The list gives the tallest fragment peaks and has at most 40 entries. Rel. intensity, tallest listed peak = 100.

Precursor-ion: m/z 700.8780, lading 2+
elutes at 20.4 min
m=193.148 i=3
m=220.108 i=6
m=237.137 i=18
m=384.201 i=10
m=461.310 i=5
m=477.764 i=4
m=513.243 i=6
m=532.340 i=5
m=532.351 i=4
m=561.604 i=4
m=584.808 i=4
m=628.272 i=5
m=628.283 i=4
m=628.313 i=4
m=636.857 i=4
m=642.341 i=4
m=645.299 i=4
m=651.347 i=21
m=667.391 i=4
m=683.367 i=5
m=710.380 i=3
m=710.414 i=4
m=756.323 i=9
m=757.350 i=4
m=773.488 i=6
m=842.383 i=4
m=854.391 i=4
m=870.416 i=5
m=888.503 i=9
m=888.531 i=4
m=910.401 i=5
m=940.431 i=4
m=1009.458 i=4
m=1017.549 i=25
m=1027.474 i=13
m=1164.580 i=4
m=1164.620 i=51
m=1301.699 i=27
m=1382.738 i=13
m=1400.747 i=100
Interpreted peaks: {"237.137": "b2+", "384.201": "b3+", "461.310": "y4+", "513.243": "b4+", "532.340": "y5+", "628.272": "b5+", "642.341": "y11-H2O++", "651.347": "y11++", "756.323": "b6+", "773.488": "y7+", "888.503": "y8+", "1009.458": "b9-H2O+", "1017.549": "y9+", "1027.474": "b9+", "1164.620": "y10+", "1301.699": "y11+", "1400.747": "parent+"}
Rank 1: VHFEDQLASVKK (99%)
Error: -3.2 ppm
Matched intensity: 76%
Bonds covered: 9 of 11
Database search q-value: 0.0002
Termini: one end was not made by the enzyme
Stretches of unproven order: V10-K12

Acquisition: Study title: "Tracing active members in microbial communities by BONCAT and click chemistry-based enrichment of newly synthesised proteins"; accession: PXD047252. The study covers Saccharomyces cerevisiae and Escherichia coli str. K-12 substr. W3110. The sample: extract: newly synthesised protein eluate (amino acid-blocked streptavidin beads). The proteins underwent trypsin digestion. Source instrument: Bruker Daltonics timsTOF series.